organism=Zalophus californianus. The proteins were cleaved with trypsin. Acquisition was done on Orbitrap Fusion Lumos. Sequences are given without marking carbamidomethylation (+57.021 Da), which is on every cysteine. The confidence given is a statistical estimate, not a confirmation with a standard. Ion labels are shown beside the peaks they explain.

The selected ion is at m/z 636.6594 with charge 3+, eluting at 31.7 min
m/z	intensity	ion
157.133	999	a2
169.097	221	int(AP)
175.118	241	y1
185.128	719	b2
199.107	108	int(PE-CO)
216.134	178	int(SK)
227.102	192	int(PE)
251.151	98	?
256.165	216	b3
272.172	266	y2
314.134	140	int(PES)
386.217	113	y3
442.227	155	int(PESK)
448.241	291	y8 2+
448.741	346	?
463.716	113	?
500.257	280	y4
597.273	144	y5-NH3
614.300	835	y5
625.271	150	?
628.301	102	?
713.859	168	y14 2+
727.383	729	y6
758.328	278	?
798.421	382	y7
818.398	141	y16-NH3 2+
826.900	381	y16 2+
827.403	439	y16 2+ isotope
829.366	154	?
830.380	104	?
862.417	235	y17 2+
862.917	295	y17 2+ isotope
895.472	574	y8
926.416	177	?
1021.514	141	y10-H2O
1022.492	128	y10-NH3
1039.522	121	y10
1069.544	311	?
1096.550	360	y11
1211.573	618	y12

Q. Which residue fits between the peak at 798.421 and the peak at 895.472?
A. Between the peaks lies a gap of 97.051, matching proline (P), for which the residue mass is 97.053.

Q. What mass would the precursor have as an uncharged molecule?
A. Multiplying (m/z − 1.00728) by 3 gives a neutral mass of 1906.956 Da.

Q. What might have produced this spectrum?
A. AIAPESKN(+0.98)GGSPALNNNPR (secure)